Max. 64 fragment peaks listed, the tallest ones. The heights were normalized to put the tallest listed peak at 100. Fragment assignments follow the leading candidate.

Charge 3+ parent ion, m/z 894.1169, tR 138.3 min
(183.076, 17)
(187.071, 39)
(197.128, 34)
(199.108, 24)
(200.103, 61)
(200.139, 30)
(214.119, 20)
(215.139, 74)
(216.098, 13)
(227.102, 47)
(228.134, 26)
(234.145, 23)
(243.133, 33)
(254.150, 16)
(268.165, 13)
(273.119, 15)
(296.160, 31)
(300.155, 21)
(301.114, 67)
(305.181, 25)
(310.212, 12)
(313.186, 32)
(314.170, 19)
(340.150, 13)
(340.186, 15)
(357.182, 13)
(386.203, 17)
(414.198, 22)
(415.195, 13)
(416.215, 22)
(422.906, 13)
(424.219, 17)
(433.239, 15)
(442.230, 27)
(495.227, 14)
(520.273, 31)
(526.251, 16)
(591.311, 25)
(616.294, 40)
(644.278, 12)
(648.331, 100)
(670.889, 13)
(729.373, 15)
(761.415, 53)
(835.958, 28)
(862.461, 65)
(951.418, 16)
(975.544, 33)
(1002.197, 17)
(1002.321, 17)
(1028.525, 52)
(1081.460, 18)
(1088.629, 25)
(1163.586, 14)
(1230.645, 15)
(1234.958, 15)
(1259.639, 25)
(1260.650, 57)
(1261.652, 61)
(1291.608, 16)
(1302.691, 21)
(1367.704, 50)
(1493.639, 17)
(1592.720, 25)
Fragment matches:
m/z 187.07: b2
m/z 216.10: internal GAS
m/z 234.15: y2
m/z 273.12: a3
m/z 296.16: y6²⁺
m/z 301.11: b3
m/z 305.18: y3
m/z 386.20: a4
m/z 414.20: b4
m/z 416.22: y4-NH3
m/z 433.24: y4
m/z 520.27: y5
m/z 591.31: y6
m/z 648.33: y7
m/z 761.42: y8
m/z 862.46: y9
m/z 975.54: y10
m/z 1088.63: y11
m/z 1493.64: b13
m/z 1592.72: b14
Proposed peptide: DANLEELQQEHDAVLLTIGASQASK
Posterior probability: 0.99
Modified residues: none | Molecular formula: C113H186N32O43 | Calculated monoisotopic mass: 2679.3352 Da | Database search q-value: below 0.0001 | Taxon: Chlorobaculum tepidum | Observed mass: 2679.329 Da

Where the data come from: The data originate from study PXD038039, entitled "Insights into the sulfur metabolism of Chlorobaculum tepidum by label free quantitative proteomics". The sample analysed here came from Chlorobaculum tepidum TLS. Protease for the digest: trypsin. Fragmentation | HCD.